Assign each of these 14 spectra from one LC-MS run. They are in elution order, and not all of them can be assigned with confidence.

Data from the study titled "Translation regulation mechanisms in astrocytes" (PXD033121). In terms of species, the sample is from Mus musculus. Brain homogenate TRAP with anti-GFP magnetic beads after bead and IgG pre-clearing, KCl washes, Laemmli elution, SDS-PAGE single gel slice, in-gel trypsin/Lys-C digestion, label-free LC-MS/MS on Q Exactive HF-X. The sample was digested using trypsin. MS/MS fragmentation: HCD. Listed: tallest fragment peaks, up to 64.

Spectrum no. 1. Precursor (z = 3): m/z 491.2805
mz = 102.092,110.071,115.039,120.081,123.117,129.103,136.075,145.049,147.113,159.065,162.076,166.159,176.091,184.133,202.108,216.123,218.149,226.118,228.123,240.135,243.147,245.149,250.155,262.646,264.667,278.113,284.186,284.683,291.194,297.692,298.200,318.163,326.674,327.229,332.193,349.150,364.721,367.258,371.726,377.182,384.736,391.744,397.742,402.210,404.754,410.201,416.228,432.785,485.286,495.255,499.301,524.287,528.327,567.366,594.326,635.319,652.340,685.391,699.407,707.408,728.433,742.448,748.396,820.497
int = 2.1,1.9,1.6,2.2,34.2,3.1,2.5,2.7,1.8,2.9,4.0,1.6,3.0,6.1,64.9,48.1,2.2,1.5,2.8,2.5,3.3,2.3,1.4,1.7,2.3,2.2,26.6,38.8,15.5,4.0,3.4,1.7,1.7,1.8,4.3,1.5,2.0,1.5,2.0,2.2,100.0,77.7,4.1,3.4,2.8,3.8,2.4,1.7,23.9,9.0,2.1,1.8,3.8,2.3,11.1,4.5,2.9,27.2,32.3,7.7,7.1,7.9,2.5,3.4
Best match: [Delta:H(2)C(2)]-QGKSPQLLVYNAK
Estimated probability: 40%
Peaks accounted for:
485.286 parent-H2O+++
594.326 y5
495.255 y4
707.408 y6
635.319 b6-NH3
332.193 y3
410.201 b4-NH3
820.497 y7
129.103 y1-H2O
652.340 b6
748.396 b7-NH3
136.075 imm(Y)
218.149 y2
524.287 b5
147.113 y1
318.163 b6-NH3++
262.646 b5++
326.674 b6++

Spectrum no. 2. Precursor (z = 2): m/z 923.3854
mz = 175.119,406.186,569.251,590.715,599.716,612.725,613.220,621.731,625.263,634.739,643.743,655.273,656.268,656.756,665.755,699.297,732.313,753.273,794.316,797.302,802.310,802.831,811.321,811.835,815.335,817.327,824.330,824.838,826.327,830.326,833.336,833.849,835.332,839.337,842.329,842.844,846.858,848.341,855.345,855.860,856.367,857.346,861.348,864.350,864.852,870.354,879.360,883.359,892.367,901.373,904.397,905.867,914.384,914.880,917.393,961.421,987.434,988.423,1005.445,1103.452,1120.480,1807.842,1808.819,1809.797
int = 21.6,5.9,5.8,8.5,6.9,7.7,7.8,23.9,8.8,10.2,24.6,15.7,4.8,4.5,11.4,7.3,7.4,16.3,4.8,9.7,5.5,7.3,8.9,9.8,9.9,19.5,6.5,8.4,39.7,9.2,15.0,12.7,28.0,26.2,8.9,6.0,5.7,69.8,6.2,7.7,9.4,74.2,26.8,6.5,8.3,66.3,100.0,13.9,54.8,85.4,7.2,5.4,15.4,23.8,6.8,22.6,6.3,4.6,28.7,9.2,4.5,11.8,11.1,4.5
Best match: ITSVDTADTATYYC[Carbamidomethyl]AR plus a calcium ion in place of two protons (+37.947 Da), site not determined
Estimated probability: 40%
Peaks accounted for:
1005.445 y8
914.880 parent-NH3++
175.119 y1
914.384 parent-H2O++
1103.452 y9-NH3
732.313 y5
904.397 y7
987.434 y8-H2O
406.186 y3
569.251 y4
988.423 y8-NH3
1120.480 y9

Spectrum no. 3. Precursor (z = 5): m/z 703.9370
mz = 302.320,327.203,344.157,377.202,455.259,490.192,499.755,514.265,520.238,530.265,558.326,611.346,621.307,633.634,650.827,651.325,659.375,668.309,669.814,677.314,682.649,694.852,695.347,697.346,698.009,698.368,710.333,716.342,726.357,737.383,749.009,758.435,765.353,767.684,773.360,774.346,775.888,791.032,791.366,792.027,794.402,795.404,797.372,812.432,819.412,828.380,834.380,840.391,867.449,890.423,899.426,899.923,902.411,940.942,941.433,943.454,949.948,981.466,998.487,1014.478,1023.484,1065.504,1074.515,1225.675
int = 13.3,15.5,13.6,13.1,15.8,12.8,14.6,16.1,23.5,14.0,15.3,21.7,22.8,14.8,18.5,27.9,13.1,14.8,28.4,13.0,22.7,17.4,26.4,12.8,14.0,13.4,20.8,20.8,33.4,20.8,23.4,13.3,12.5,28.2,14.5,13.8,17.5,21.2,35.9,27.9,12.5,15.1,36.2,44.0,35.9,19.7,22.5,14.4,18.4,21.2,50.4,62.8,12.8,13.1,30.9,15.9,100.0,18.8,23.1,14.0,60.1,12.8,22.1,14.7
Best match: LNVQK[Formyl]SNWEAGNTFTC[Carbamidomethyl]SVLHEGLHNHHTEK
Estimated probability: 60%
Other possibilities: LNVQKS[Formyl]NWEAGNTFTC[Carbamidomethyl]SVLHEGLHNHHTEK (prob. 20%); [Formyl]-LNVQKSNWEAGNTFTC[Carbamidomethyl]SVLHEGLHNHHTEK (prob. 10%)
The fragments leave the site open.
Peaks accounted for (best match):
949.948 y16++
899.923 y15++ isotope
1023.484 y17++
899.426 y15++
812.432 b7
819.412 y14++
726.357 y12++
941.433 y16-NH3++
669.814 y11++
651.325 y5
998.487 b8
682.649 y17+++
834.380 b22+++
611.346 b5
890.423 y15-H2O++
716.342 y18+++
981.466 b8-NH3
775.888 y13++
514.265 y4
455.259 b4
327.203 b3
795.404 b7-NH3
633.634 y16+++
499.755 b8++
773.360 y20+++
1014.478 y17-H2O++
344.157 int(AGNT)
377.202 y3
940.942 y16-H2O++
1065.504 y18-NH3++
902.411 y7
765.353 y6
794.402 b7-H2O

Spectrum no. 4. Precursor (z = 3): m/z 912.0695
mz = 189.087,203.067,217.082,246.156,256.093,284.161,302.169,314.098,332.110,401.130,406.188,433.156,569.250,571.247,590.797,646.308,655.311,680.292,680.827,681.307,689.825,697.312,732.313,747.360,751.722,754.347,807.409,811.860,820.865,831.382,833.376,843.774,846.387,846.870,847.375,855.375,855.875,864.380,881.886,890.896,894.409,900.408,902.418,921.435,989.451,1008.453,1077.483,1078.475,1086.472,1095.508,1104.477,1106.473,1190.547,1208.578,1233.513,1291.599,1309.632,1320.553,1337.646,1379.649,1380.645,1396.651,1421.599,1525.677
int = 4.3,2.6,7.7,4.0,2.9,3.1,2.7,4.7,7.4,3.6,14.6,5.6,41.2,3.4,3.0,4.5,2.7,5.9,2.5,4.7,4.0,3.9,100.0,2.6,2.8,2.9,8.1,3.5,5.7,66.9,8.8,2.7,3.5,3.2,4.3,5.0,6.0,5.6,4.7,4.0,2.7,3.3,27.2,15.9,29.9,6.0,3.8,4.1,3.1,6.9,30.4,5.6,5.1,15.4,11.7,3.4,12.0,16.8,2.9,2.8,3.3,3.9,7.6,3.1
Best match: SSSPAYMQLSSLTFEDSAVYYC[Carbamidomethyl]AR via the M+1 peak
Estimated probability: 90%
Bonds covered: 9 of 23
Peaks accounted for:
732.313 y5
831.382 y6
569.250 y4
1104.477 y9
989.451 y8
902.418 y7
406.188 y3
1233.513 y10
332.110 int(EDS)
314.098 int(EDS-H2O)
246.156 y2
1086.472 y9-H2O
284.161 int(SLT-H2O)
302.169 int(SLT)
203.067 int(DS)

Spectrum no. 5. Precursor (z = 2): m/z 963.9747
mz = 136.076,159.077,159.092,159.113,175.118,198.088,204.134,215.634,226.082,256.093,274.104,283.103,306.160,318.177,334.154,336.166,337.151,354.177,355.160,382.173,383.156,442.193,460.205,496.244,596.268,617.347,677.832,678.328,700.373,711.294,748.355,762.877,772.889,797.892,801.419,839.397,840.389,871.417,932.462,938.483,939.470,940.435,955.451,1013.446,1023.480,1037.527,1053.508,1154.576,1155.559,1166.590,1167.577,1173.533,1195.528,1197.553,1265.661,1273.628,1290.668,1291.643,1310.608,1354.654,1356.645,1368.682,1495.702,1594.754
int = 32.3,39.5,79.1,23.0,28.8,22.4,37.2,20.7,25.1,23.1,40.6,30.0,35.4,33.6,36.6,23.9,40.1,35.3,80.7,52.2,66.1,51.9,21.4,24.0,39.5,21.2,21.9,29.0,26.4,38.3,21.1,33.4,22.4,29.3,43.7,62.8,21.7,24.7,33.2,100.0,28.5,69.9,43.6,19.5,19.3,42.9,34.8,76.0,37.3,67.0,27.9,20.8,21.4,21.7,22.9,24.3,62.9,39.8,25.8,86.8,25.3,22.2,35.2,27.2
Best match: [Carbamidomethyl]-SVSELPIM[Oxidation]HQDWLNGK
Estimated probability: 30%
Other possibilities: SVSE[Carbamidomethyl]LPIM[Oxidation]HQDWLNGK (prob. 10%)
The fragments leave the site open.
Peaks accounted for (best match):
1354.654 y11
159.092 imm(W)
442.193 b4-H2O
955.451 parent-NH3++
204.134 y2
318.177 y3
678.328 y11++ isotope
1310.608 b11
677.832 y11++
460.205 b4
617.347 y5

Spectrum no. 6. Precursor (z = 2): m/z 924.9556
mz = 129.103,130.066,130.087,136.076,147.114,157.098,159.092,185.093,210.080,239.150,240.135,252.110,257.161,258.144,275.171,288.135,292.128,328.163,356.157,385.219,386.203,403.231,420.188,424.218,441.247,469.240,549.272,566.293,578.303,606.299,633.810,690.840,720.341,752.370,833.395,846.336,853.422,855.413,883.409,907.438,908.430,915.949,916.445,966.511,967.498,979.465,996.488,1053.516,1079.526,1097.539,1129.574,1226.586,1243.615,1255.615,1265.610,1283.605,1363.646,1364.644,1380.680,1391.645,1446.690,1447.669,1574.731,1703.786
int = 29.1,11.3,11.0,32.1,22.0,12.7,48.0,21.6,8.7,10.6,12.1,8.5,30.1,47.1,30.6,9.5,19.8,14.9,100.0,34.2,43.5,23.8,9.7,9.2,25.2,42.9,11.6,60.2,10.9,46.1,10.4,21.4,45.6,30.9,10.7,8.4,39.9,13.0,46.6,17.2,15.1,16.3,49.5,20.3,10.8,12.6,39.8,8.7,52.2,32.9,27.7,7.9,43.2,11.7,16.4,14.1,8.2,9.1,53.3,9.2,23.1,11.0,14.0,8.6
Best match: [Delta:H(2)C(2)]-ASGNIHNYLTWYQQK
Estimated probability: 85%
Bonds covered: 12 of 14
Peaks accounted for:
356.157 b4
566.293 y4
1380.680 y10
1079.526 b10-H2O
916.445 parent-NH3++
159.092 imm(W)
258.144 y2-NH3
883.409 b8
606.299 b6
720.341 b7
386.203 y3-NH3
1243.615 y9
469.240 b5
853.422 y6
996.488 b9
385.219 y3-H2O
1097.539 b10
136.076 imm(Y)
752.370 y5
275.171 y2
257.161 y2-H2O
129.103 y1-H2O
1129.574 y8
441.247 a5
403.231 y3
1446.690 b12
147.114 y1
185.093 b2
690.840 y10++
966.511 y7
292.128 int(YQ)
1265.610 b11-H2O
915.949 parent-H2O++
328.163 a4
1283.605 b11
1574.731 b13
855.413 a8
157.098 a2
979.465 b9-NH3
1255.615 a11
549.272 b10++
130.087 y1-NH3
578.303 a6
633.810 b11-NH3++
420.188 int(YQQ)
288.135 int(TW)
1364.644 y10-NH3 isotope
252.110 int(HN)
1363.646 y10-NH3
1226.586 y9-NH3

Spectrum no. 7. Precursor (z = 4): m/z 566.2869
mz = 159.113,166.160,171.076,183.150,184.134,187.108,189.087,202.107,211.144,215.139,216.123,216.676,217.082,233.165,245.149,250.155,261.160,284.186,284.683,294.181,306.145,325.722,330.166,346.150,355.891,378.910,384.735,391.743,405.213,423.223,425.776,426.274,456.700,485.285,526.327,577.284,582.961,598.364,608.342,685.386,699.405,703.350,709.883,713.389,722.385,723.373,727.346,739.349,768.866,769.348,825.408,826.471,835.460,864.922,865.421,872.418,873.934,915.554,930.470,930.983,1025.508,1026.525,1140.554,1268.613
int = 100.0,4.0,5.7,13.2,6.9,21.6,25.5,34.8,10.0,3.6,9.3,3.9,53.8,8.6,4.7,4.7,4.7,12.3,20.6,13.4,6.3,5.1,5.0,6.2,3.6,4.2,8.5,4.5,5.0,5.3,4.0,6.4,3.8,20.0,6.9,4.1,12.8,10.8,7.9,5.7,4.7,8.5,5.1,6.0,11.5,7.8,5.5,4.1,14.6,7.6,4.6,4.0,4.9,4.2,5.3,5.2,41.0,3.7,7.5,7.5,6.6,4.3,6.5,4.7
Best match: SVSELPIMHQDW[Trp->Kynurenin]LNGKEFK
Estimated probability: 85%
Bonds covered: 13 of 18
Peaks accounted for:
159.113 a2
217.082 int(SE)
873.934 y14++
189.087 int(SE-CO)
187.108 b2
768.866 y12++
294.181 y2
183.150 int(LP-CO)
582.961 y14+++
722.385 y6
211.144 int(LP)
703.350 y11++
608.342 y5
930.470 y15++
1140.554 y9
423.223 y3
865.421 y14-NH3++
330.166 int(SEL)
405.213 y3-H2O
835.460 y7
1268.613 y10
825.408 y13++
864.922 y14-H2O++

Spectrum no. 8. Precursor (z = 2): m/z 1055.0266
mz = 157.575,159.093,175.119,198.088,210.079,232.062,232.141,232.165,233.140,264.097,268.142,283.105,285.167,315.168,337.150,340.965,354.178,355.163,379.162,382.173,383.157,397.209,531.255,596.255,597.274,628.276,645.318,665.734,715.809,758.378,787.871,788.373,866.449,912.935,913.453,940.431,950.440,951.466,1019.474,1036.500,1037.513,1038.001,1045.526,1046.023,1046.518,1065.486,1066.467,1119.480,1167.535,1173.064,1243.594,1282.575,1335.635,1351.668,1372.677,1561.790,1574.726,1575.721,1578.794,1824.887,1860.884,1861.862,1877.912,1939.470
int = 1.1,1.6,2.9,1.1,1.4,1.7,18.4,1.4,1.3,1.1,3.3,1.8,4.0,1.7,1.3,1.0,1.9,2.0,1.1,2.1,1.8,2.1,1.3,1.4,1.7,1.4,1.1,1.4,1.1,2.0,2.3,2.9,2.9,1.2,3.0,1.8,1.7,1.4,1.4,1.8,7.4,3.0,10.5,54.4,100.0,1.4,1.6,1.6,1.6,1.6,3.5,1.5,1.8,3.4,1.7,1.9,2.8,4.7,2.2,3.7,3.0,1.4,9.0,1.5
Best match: QRPGQGLEWIGEINPSN[Deamidated]GR
Estimated probability: 75%
Peaks accounted for:
1046.518 parent-NH3++
1046.023 parent-H2O++
232.141 y2
1877.912 b17
285.167 b2
1824.887 y17
1243.594 y11
1351.668 b12
268.142 b2-NH3
1860.884 b17-NH3
866.449 b8
175.119 y1
1578.794 b14
758.378 y7
1561.790 b14-NH3
159.093 imm(W)
628.276 y6-NH3
531.255 y5

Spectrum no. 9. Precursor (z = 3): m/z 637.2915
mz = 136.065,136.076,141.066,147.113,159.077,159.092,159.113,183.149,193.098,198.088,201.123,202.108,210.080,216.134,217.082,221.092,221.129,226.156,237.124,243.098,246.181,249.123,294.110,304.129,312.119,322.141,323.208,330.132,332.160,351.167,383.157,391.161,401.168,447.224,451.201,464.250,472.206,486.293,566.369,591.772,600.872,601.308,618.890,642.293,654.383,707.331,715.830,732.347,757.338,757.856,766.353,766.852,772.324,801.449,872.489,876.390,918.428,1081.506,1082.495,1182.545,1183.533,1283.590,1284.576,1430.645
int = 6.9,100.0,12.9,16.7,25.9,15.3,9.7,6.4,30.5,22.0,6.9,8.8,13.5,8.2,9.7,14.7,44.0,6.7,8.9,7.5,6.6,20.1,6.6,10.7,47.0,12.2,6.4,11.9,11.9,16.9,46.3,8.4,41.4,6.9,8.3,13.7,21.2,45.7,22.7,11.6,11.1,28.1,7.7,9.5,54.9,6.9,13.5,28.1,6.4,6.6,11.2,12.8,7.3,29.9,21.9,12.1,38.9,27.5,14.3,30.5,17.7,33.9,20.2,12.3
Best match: ASGYTFTTYWMHW[Dioxidation]VK
Estimated probability: 90%
Bonds covered: 12 of 14
Peaks accounted for:
136.076 imm(Y)
221.129 int(TF-CO)
918.428 y6
1283.590 y9
193.098 int(GY-CO)
1182.545 y8
732.347 y5
601.308 y4
1081.506 y7
159.077 b2
198.088 b3-H2O
249.123 int(TF)
147.113 y1
159.092 imm(W)
221.092 int(GY)
464.250 y3
715.830 y10++
141.066 b2-H2O
766.852 y11++ isotope
1430.645 y10
322.141 int(GYT)
876.390 y13++
591.772 y8++
766.353 y11++
304.129 int(GYT-H2O)
642.293 y9++
451.201 y6-NH3++
447.224 y3-NH3
246.181 y2
757.338 y11-H2O++

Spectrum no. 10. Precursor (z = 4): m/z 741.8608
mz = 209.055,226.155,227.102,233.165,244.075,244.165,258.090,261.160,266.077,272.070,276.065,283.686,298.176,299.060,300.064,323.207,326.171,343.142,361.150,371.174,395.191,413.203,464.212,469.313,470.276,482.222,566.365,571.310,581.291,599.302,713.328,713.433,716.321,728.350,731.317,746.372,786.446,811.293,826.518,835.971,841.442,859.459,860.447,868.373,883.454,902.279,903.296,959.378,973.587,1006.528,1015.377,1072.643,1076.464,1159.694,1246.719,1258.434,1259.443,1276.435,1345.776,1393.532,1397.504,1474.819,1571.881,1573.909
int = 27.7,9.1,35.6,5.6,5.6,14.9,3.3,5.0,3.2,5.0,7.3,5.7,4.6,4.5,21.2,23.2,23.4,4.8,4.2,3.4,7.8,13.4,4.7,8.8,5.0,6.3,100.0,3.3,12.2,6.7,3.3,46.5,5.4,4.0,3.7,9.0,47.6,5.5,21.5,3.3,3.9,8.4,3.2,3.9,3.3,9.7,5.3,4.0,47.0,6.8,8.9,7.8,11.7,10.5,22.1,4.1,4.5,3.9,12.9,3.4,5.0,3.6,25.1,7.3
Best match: DC[Carbamidomethyl]GC[Carbamidomethyl]K[Acetyl]PC[Carbamidomethyl]IC[Carbamidomethyl]TVPEVSSVFIFPPKPK
Estimated probability: 45%
Other possibilities: [Acetyl]-DC[Carbamidomethyl]GC[Carbamidomethyl]KPC[Carbamidomethyl]IC[Carbamidomethyl]TVPEVSSVFIFPPKPK (prob. 40%)
The fragments leave the site open.
Peaks accounted for (best match):
566.365 y5
786.446 y14++
973.587 y8
713.433 y6
227.102 int(PE)
1571.881 y14
326.171 int(VPE)
323.207 int(PPK)
1246.719 y11
826.518 y7
244.165 y2
413.203 int(PEVS)
1345.776 y12
1159.694 y10
226.155 y2-H2O
1015.377 b8-H2O
469.313 y4
1072.643 y9
276.065 b2
599.302 int(PEVSSV)
283.686 y5++
233.165 int(FI-CO)
470.276 int(FPPK)
261.160 int(FI)
298.176 int(TVP)
731.317 int(PC[Carbamidomethyl]IC[Carbamidomethyl]TV)
1474.819 y13
371.174 int(PC[Carbamidomethyl]I)
1393.532 b11
835.971 y15++
258.090 int(PC[Carbamidomethyl])

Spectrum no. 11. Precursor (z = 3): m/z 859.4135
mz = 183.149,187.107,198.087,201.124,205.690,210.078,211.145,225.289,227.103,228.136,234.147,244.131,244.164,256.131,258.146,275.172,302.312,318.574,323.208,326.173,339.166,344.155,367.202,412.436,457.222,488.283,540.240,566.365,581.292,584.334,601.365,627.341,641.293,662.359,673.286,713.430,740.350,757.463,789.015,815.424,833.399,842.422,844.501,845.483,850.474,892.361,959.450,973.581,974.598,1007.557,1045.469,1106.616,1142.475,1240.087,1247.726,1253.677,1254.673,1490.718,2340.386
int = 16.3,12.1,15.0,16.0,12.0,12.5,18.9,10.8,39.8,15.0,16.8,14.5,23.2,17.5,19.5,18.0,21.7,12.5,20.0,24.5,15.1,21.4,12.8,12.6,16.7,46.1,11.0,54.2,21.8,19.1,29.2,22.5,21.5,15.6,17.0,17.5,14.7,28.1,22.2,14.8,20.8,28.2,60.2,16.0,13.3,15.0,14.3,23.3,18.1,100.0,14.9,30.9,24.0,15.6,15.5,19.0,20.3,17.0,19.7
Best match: NTQPIMDTDGSYFVYSK[Formyl]LNVQK
Estimated probability: 40%
Peaks accounted for:
1007.557 y8
844.501 y7
488.283 y4
1106.616 y9
601.365 y5
757.463 y6
1142.475 b11-H2O
627.341 y10++
344.155 b3
1254.673 y10 isotope
258.146 y2-NH3
584.334 y5-NH3
1253.677 y10
275.172 y2
673.286 int(PIMDTD)
198.087 b2-H2O

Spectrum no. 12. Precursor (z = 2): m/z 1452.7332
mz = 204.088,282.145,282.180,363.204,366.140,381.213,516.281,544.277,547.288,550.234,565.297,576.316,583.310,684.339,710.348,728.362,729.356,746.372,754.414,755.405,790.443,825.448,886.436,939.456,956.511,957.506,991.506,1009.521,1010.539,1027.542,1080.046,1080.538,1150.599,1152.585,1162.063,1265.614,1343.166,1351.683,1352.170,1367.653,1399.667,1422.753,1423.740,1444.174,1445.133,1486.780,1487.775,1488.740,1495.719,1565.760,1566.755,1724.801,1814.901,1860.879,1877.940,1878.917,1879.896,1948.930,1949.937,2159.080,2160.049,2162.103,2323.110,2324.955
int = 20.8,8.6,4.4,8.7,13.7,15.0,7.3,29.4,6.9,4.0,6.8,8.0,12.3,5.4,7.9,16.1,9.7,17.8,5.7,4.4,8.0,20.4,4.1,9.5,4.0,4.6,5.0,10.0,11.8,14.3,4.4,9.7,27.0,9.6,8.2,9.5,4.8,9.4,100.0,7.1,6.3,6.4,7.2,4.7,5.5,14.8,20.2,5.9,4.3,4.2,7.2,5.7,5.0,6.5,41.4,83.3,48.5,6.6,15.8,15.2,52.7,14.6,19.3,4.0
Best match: TTPPSVYPLAPGSAAQTNS[Formyl]M[Oxidation]VTLGC[Carbamidomethyl]LVK
Estimated probability: 35%
Peaks accounted for:
1877.940 y18
544.277 int(PPSVY)
746.372 b7
728.362 b7-H2O
2159.080 y21
381.213 int(PPSV)
1027.542 b10
583.310 b6
1009.521 b10-H2O
1152.585 y22-H2O++
1265.614 y11
939.456 y18++
1351.683 y26++
282.145 b3-H2O
790.443 y7
576.316 y5
1566.755 y14 isotope
565.297 b6-H2O
1948.930 y19
1860.879 y18-NH3
1343.166 y26-NH3++
957.506 b9 isotope
282.180 int(PLA)
1080.046 y21++
1565.760 y14
956.511 b9

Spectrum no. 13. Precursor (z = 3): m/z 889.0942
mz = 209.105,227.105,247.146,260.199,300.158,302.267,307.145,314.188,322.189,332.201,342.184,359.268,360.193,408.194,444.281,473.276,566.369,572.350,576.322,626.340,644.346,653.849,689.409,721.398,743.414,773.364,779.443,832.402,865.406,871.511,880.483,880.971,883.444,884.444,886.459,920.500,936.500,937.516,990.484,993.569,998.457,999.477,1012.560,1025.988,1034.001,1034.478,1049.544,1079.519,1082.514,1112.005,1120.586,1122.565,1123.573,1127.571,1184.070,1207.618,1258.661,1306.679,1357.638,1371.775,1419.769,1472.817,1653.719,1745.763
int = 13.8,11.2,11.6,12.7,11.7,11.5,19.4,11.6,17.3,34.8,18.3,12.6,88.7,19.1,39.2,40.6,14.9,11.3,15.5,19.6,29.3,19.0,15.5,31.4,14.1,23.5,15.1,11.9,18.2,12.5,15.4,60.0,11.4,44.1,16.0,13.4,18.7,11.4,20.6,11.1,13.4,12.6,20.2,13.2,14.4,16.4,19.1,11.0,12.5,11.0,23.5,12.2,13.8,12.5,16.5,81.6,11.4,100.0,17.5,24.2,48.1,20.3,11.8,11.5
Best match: no confident match

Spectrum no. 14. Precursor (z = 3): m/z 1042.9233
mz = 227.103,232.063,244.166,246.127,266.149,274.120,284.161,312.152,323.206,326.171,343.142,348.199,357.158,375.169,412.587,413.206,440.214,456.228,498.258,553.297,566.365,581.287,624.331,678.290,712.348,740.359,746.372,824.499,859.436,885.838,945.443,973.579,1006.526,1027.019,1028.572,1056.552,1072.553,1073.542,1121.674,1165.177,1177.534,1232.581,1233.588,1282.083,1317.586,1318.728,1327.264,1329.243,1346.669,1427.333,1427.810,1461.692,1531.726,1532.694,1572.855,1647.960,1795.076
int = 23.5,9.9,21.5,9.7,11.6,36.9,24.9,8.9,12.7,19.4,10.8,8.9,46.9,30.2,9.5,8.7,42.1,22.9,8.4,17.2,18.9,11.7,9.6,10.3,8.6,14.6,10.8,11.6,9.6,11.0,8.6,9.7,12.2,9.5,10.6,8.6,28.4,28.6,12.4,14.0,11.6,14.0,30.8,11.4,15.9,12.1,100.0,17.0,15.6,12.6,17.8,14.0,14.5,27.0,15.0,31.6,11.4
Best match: IC[Carbamidomethyl]TVPEVSSVFIFPPKPKDVLTITLTPK
Estimated probability: 90%
Bonds covered: 7 of 27
Cleavage: one end was not made by the enzyme
Peaks accounted for:
1327.264 y24++
357.158 b3-H2O
274.120 b2
375.169 b3
1072.553 b10
456.228 b4-H2O
244.166 y2
326.171 int(VPE)
323.206 int(PPK)
1427.333 y26++
1318.728 y24-NH3++
824.499 y15++
1795.076 y16
246.127 a2
413.206 int(PEVS)